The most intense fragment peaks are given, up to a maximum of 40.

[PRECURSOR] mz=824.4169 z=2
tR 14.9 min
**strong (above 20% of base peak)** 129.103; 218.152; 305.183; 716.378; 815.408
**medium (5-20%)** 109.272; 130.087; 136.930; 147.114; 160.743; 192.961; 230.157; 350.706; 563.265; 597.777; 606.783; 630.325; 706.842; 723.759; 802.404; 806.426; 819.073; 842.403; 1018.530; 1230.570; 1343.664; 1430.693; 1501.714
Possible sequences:
1. TDGSIRPDEATSLSAK (very likely, 90%)
Modifications: none | Formula: C67H114N20O28 | Monoisotopic mass: 1646.8111 Da | Bonds covered: 7 of 15 | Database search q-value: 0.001
Assigned peaks:
| m/z | ion |
|---|---|
| 129.103 | y1-H2O |
| 130.087 | y1-NH3 |
| 147.114 | y1 |
| 218.152 | y2 |
| 305.183 | y3 |
| 563.265 | b11-H2O^2 |
| 606.783 | b12-H2O^2 |
| 630.325 | b6 |
| 706.842 | b14-H2O^2 |
| 716.378 | y14^2 |
| 806.426 | y8 |
| 815.408 | precursor-H2O^2 |
| 842.403 | b8 |
| 1230.570 | b12 |
| 1343.664 | b13 |
| 1430.693 | b14 |
| 1501.714 | b15 |

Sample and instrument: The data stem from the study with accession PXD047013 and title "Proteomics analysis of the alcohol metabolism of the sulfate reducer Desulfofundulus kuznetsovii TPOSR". Source organism: Desulfofundulus sp. TPOSR. Experimental condition: strain: TPOSR (DSM 110707); genome: GCF_011393055.1; material: cells; treatment: methanol (20 mM) as electron donor; time: mid-exponential phase. The protein sample was treated with trypsin for digestion. Instrument used: Orbitrap Exploris 480. Fragmentation used: HCD.